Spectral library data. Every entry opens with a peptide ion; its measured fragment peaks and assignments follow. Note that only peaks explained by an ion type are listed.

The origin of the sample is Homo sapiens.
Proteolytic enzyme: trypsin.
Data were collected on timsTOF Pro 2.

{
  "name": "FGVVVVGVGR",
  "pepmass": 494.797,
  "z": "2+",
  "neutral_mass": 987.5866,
  "data": [[685.433, 999, "y7"], [586.362, 776, "y6"], [487.298, 481, "y5"], [841.522, 319, "y9"], [784.499, 198, "y8"], [388.227, 196, "y4"], [403.231, 99, "b4"], [304.162, 66, "b3"], [569.339, 42, "y6-NH3"], [485.792, 27, "prec-H2O++"]]
}
Probability: 99%

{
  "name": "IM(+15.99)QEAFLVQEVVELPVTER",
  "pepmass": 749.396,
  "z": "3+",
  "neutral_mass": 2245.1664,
  "data": [[942.526, 999, "y8"], [601.328, 867, "y5"], [714.407, 721, "y6"], [843.449, 708, "y7"], [849.420, 504, "b7"], [1170.619, 393, "y10"], [1041.591, 324, "y9"], [948.482, 256, "b8"], [357.175, 255, "int VQE"], [1058.520, 210, "b9-H2O"], [736.328, 192, "b6"], [1280.678, 155, "y11-H2O"], [389.187, 104, "b3"]]
}
Probability: 99%